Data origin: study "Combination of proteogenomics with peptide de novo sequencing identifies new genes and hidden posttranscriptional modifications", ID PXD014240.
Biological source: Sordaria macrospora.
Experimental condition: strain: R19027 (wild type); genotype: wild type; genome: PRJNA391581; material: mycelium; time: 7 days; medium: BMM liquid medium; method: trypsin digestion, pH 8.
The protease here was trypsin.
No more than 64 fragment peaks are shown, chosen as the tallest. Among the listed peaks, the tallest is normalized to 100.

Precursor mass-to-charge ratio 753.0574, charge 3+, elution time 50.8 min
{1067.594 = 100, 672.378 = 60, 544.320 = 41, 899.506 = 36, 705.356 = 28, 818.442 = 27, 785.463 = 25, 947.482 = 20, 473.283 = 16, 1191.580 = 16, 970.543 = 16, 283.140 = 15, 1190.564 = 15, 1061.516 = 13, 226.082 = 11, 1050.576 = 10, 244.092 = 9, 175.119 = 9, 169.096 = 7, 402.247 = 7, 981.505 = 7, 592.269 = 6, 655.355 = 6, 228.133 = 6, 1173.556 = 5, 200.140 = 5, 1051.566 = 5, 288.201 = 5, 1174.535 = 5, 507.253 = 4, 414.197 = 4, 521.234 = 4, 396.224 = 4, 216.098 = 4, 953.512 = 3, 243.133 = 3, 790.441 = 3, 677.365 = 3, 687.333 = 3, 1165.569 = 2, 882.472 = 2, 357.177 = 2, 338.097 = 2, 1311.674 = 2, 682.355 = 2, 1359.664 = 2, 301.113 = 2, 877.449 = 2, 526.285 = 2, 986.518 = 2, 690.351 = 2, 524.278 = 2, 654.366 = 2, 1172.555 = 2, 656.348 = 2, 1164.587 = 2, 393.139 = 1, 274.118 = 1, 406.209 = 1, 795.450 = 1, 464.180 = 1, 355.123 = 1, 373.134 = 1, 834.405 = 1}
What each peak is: 175.119 y1 +R, 288.201 y2 +L, 402.247 y3 +N, 473.283 y4 +A, 544.320 y5 +A, 672.378 y6 +Q, 785.463 y7 +L, 899.506 y8 +N, 970.543 y9 +A, 1067.594 y10 +P, 406.209 b3 +KYN, 521.234 b4 +D, 592.269 b5 +A, 705.356 b6 +L, 818.442 b7 +L, 947.482 b8 +E, 1061.516 b9 +N, 1190.564 b10 +E, 655.355 y6-NH3, 882.472 y8-NH3, 953.512 y9-NH3, 1050.576 y10-NH3, 1172.555 b10-H2O, 677.365 a6, 790.441 a7, 169.096 internal-PA, 200.140 internal-NL-CO, 216.098 internal-EN-CO, 226.082 internal-EN-H2O, 228.133 internal-NL, 243.133 internal-LE, 244.092 internal-EN, 283.140 internal-PAN, 301.113 internal-NDA, 355.123 internal-ENE-H2O, 357.177 internal-LEN, 373.134 internal-ENE, 393.139 internal-YND, 396.224 internal-PANL, 414.197 internal-NDAL, 464.180 internal-YNDA
Leading candidate: KYNDALLENEPANLQAANLR, firm, 99%
Modifications: none; Mass error: +0.2 ppm; Cleavages seen: 17 of 19; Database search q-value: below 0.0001; From protein: Mitochondrial fission 1 protein (SMACR_01677, A0A8S8ZYL6); Position in protein: 94-113; Organism: Sordaria macrospora; Observed mass: 2256.150 Da